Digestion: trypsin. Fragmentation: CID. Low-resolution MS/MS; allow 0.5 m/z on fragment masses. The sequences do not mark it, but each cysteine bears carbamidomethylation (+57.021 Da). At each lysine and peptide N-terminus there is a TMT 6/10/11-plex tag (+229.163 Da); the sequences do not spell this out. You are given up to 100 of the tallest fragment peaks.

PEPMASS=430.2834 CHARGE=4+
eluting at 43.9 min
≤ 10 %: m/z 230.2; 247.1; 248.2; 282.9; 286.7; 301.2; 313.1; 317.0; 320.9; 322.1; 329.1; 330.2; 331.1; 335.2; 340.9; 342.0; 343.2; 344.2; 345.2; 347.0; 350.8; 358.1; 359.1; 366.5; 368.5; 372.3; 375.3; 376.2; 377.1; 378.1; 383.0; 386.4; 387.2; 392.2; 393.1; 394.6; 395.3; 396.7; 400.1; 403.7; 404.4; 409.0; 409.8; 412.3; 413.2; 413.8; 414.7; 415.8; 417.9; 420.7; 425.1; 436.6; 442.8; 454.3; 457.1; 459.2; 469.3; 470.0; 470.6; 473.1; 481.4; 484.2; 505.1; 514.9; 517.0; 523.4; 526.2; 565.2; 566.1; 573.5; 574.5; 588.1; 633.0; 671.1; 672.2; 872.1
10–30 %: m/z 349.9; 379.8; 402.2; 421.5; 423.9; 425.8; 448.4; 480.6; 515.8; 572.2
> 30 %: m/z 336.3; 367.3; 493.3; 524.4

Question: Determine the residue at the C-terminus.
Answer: Lysine, K.

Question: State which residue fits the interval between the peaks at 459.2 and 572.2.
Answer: The residue mass of leucine or isoleucine (L/I) is 113.1, which matches the gap of 113.0.

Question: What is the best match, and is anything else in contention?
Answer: TQLVSNLKK
Reliability: 99%
Not ruled out: nothing close

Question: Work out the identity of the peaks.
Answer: 331.1 b1+, 336.3 b4++, 349.9 y5+++, 359.1 y1-NH3+, 367.3 y2++, 376.2 y1+, 379.8 b5++, 423.9 y3++, 425.8 precursor-H2O++++, 459.2 b2+, 480.6 y4++, 493.3 b7++, 515.8 y5-NH3++ or y5-H2O++, 524.4 y5++, 572.2 b3+

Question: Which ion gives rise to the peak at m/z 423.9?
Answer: That peak, m/z 423.9, is y3++: the last 3 residues (LKK), charge 2+.

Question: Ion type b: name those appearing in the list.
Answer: b1, b2, b3, b4, b5 and b7.